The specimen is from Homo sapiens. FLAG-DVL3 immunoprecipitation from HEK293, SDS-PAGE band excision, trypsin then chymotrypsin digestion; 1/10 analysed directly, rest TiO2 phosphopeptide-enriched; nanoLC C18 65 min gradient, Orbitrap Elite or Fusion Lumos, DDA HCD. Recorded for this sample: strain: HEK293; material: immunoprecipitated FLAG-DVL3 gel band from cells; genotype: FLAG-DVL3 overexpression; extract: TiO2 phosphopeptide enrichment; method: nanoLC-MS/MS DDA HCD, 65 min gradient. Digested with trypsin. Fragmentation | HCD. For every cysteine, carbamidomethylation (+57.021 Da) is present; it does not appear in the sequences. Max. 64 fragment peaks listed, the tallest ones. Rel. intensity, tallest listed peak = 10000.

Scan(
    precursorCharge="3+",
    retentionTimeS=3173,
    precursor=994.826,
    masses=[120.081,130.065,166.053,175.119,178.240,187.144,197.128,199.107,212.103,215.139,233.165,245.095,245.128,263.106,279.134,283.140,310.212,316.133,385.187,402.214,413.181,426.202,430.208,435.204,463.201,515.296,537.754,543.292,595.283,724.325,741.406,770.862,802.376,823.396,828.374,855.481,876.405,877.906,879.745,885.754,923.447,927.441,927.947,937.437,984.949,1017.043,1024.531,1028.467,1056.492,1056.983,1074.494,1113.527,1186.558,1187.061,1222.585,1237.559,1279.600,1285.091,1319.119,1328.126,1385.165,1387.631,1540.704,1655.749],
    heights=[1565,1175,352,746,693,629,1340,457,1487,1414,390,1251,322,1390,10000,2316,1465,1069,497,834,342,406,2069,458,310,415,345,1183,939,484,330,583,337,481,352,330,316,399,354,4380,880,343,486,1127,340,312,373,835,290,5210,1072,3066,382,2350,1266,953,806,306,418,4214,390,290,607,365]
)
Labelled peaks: 120.081 [imm(F)], 175.119 [y1], 187.144 [a2], 197.128 [b2-18], 212.103 [internal PN], 215.139 [b2], 283.140 [internal PNA], 310.212 [b3-18], 430.208 [internal PNAF], 537.754 [y9^2], 543.292 [internal PNAFI], 595.283 [y5], 724.325 [y6], 770.862 [y12^2], 823.396 [y7], 828.374 [y13^2], 877.906 [y14^2], 885.754 [y23^3], 923.447 [y24^3], 927.441 [y15^2], 927.947 [y15^2+i], 937.437 [y8], 984.949 [y16^2], 1028.467 [y17^2], 1056.492 [y9-18], 1056.983 [y18^2], 1074.494 [y9], 1113.527 [y19^2], 1187.061 [y20^2], 1222.585 [y21^2], 1237.559 [y10], 1279.600 [y22^2], 1319.119 [y23-18^2], 1328.126 [y23^2], 1540.704 [y12], 1655.749 [y13]
Rank 1: ITIPNAFIGSDVVDW[Trp->Kynurenin]LYHNVEGFTDR
Estimated confidence: 90%
Could also be: none found
PTMs: oxidation to kynurenine on W15; Share of listed intensity explained: 66%; Cleavages seen: 20 of 25; Taxon: Homo sapiens; Precursor neutral mass: 2981.456 Da; Residues whose order the peaks leave open: I1-T2, W15-L16, G22-D25